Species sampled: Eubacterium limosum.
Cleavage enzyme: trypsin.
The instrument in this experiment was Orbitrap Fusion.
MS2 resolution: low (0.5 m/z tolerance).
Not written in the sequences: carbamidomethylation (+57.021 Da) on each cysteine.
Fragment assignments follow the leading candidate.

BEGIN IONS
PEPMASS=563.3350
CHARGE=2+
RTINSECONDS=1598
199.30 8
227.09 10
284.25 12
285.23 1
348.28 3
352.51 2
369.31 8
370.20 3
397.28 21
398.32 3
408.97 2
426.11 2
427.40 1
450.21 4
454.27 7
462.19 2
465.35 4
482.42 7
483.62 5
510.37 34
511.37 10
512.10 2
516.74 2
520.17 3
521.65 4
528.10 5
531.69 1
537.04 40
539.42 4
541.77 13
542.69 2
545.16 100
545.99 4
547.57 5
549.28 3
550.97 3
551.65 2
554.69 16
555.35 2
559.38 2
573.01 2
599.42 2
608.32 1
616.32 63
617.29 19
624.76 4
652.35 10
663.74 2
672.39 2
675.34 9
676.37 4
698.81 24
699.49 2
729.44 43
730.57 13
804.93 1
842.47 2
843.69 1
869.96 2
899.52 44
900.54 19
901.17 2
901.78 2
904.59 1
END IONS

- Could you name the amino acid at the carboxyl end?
  K, that is, lysine.

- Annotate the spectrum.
  348.28 y(4), 616.32 y(7), 729.44 y(8), 842.47 y(9), 899.52 y(10), 227.09 b(2), 284.25 b(3), 397.28 b(4), 510.37 b(5), 199.30 a(2), 369.31 a(4), 482.42 a(5), 539.42 a(6), 554.69 p-H2O++, 398.32 b(4) isotope, 511.37 b(5) isotope, 617.29 y(7) isotope, 730.57 y(8) isotope, 900.54 y(10) isotope

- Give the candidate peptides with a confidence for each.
  IIGLLGPNGSGK (confident)

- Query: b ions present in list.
  b2, b3, b4 and b5.

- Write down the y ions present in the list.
  y4, y7, y8, y9 and y10.

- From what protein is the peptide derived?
  ABC transporter ATP-binding protein (PTZ04_10310, A0ABT5UQG0), residues 32 to 43 (shared; other genes: 2).

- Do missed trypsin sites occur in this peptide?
  No site was missed.